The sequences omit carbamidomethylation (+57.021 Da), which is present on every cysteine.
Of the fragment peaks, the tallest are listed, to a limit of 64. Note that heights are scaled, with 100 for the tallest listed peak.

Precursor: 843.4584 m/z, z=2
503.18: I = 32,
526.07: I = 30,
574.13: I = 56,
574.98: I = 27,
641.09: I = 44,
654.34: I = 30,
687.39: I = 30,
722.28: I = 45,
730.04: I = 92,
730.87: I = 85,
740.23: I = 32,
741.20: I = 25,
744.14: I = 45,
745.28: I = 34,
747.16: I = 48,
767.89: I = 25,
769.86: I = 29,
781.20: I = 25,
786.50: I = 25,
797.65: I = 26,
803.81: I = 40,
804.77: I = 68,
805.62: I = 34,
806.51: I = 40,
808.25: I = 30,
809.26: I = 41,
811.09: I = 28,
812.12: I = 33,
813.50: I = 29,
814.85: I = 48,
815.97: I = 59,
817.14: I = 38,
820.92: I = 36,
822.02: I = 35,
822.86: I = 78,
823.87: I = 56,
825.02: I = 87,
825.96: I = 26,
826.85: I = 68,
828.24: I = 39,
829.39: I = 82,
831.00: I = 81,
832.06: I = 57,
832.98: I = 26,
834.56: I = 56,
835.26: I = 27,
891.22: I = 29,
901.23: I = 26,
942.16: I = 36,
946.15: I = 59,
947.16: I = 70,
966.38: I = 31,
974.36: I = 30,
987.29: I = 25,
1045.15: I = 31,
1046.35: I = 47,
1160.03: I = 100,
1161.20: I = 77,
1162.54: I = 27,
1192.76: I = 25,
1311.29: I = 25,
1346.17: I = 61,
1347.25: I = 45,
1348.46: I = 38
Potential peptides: {"ILLWDVDSGLAQLDK": 0.70, "ILLWDVDSGLAQIDK": 0.30}
Ion assignments (best match):
503.18: I = 32 y4,
526.07: I = 30 b4,
574.13: I = 56 y5,
574.98: I = 27 y5 M+1,
641.09: I = 44 b5,
654.34: I = 30 ?,
687.39: I = 30 y6,
722.28: I = 45 ?,
730.04: I = 92 ?,
730.87: I = 85 ?,
740.23: I = 32 b6,
741.20: I = 25 ?,
744.14: I = 45 y7,
745.28: I = 34 ?,
747.16: I = 48 ?,
767.89: I = 25 ?,
769.86: I = 29 ?,
781.20: I = 25 ?,
786.50: I = 25 y14²⁺,
797.65: I = 26 ?,
803.81: I = 40 ?,
804.77: I = 68 ?,
805.62: I = 34 ?,
806.51: I = 40 ?,
808.25: I = 30 ?,
809.26: I = 41 ?,
811.09: I = 28 ?,
812.12: I = 33 ?,
813.50: I = 29 ?,
814.85: I = 48 ?,
815.97: I = 59 ?,
817.14: I = 38 ?,
820.92: I = 36 ?,
822.02: I = 35 ?,
822.86: I = 78 ?,
823.87: I = 56 ?,
825.02: I = 87 ?,
825.96: I = 26 ?,
826.85: I = 68 ?,
828.24: I = 39 ?,
829.39: I = 82 ?,
831.00: I = 81 y8,
832.06: I = 57 ?,
832.98: I = 26 ?,
834.56: I = 56 precursor-H2O²⁺,
835.26: I = 27 ?,
891.22: I = 29 ?,
901.23: I = 26 ?,
942.16: I = 36 b8,
946.15: I = 59 y9,
947.16: I = 70 ?,
966.38: I = 31 ?,
974.36: I = 30 ?,
987.29: I = 25 ?,
1045.15: I = 31 y10,
1046.35: I = 47 ?,
1160.03: I = 100 ?,
1161.20: I = 77 ?,
1162.54: I = 27 ?,
1192.76: I = 25 ?,
1311.29: I = 25 b12,
1346.17: I = 61 y12,
1347.25: I = 45 y12 M+1,
1348.46: I = 38 ?

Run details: Proteolysis was carried out with trypsin. Which fragmentation method? CID. Fragments were measured at unit resolution, so match them within 0.5 m/z.